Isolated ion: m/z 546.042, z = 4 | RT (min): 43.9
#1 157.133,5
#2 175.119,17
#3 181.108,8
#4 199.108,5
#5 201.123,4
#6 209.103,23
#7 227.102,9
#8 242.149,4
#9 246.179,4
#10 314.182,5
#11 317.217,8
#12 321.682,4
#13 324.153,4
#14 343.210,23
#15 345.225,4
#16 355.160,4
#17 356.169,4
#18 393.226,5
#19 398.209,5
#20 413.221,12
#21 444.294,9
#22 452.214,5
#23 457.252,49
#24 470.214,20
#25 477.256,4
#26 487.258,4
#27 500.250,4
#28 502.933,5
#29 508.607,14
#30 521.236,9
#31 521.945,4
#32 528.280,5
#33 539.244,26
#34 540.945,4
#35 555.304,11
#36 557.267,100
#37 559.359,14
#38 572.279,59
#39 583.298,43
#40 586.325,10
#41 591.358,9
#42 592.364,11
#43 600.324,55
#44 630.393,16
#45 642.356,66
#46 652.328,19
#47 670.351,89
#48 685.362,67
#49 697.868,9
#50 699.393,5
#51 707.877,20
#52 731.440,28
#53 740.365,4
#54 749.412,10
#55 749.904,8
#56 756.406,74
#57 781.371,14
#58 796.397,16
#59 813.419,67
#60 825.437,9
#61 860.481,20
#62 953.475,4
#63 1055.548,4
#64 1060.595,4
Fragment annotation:
246.179 → y2
317.217 → y3
559.359 → y4
630.393 → y5
731.440 → y6
860.481 → y7
1060.595 → y9
707.877 → y12++
756.406 → y13++
500.250 → b4
557.267 → b5
670.351 → b6
586.325 → y10-NH3++
652.328 → b12-H2O++
642.356 → a6
324.153 → PPE internal
355.160 → PEQ internal
452.214 → PPEQ internal
539.244 → PPEQS internal
Call: DREVGIPPEQSLETAK(+114.04)AVK (98%)
Chemical formula: C93H157N27O33 | Monoisotopic mass: 2180.1437 Da | Bond coverage: 11 of 18 | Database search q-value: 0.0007 | Species: Mus musculus | Neutral mass: 2180.139 Da | Order not shown by the fragments: D1-V4, P8-Q10, S11-L12, V18-K19

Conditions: This one is from Mus musculus. Recorded for this sample: material: macrophages; treatment: vehicle (PBS); extract: K-ε-GG ubiquitin remnant peptide enrichment. The sample was digested using trypsin. The peptide ions were fragmented by HCD; the mass spectrometer was Q Exactive.